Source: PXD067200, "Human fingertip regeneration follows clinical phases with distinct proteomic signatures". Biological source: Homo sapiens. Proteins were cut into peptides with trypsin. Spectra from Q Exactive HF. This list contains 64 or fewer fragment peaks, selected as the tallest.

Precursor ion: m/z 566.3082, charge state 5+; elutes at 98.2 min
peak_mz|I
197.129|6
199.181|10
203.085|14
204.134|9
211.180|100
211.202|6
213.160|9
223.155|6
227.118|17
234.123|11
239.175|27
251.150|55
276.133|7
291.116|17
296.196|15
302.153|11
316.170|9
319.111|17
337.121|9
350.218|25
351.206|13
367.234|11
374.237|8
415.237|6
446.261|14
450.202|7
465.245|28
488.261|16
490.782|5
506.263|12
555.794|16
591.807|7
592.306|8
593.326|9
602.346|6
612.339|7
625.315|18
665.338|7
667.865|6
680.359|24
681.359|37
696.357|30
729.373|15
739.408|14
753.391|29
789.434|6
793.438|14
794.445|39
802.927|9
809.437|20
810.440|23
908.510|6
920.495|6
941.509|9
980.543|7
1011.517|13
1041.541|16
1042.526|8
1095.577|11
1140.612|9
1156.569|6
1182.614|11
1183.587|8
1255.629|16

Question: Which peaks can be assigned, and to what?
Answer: 204.134 y2 | 351.206 y3 | 488.261 y4 | 625.315 y5 | 696.357 y6 | 809.437 y7 | 908.510 y8 | 1011.517 y9 | 506.263 y9++ | 555.794 y10++ | 612.339 y11++ | 251.150 b2 | 350.218 b3 | 465.245 b4 | 667.865 b11++ | 753.391 b13++ | 802.927 b14++ | 223.155 a2 | 302.153 int(VCV) | 316.170 int(LVC) | 415.237 int(VLVC)

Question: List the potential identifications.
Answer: LHVDPENFRLLGNVLVCVLAHHFGK (99%)

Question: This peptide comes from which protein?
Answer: Hemoglobin subunit beta (HBB, P68871), residues 97 to 121.

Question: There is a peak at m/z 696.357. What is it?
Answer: The peak at m/z 696.357 belongs to y6, i.e. the last 6 residues (AHHFGK), charge 1+.

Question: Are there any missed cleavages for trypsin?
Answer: Cleavage did not occur after R9; the total is 1.

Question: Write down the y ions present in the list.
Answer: y2, y3, y4, y5, y6, y7, y8, y9, y10 and y11.